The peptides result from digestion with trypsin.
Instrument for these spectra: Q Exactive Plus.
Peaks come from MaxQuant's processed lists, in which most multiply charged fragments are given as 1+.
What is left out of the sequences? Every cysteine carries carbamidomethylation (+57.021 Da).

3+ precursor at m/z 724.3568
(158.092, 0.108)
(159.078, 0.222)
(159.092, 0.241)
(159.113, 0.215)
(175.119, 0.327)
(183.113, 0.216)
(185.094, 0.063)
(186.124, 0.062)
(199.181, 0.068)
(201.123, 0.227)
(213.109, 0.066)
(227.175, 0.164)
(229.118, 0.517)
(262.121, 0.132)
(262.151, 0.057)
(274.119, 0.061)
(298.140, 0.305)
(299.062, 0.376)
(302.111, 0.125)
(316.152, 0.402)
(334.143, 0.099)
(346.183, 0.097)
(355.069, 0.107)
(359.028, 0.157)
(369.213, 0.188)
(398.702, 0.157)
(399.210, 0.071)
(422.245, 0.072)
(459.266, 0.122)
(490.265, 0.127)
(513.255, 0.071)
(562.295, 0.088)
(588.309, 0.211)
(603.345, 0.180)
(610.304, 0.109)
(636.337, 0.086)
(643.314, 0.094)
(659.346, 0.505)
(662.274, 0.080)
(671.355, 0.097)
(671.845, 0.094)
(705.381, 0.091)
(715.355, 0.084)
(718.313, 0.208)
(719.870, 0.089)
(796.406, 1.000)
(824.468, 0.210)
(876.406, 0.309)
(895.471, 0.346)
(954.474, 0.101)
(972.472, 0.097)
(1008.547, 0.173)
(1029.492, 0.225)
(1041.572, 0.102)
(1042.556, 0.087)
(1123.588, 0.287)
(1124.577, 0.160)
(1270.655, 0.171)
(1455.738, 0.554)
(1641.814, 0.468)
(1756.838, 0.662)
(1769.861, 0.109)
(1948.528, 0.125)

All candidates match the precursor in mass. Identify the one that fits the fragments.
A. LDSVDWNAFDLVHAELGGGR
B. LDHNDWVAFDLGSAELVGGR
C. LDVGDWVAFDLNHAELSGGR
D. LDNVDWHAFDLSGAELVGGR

Candidate A. Number of matched b and y ions: 19 for A, 3 for B, 3 for C and 3 for D.

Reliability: 0.99
Fragment matches: y1-NH3 158.092, Imm-W 159.092, y1 175.119, a2 201.123, b2 229.118, internal DW-CO 274.119, b3-H2O 298.140, internal DW 302.111, b3 316.152, internal AFD 334.143, y4 346.183, y8²⁺ 398.702, y5 459.266, y11²⁺ 562.295, y6 588.309, y7 659.346, y13²⁺ 671.355, y8 796.406, y9 895.471, y10 1008.547, y19²⁺ 1029.492, y11 1123.588, y12 1270.655, y14 1455.738, y15 1641.814, y16 1756.838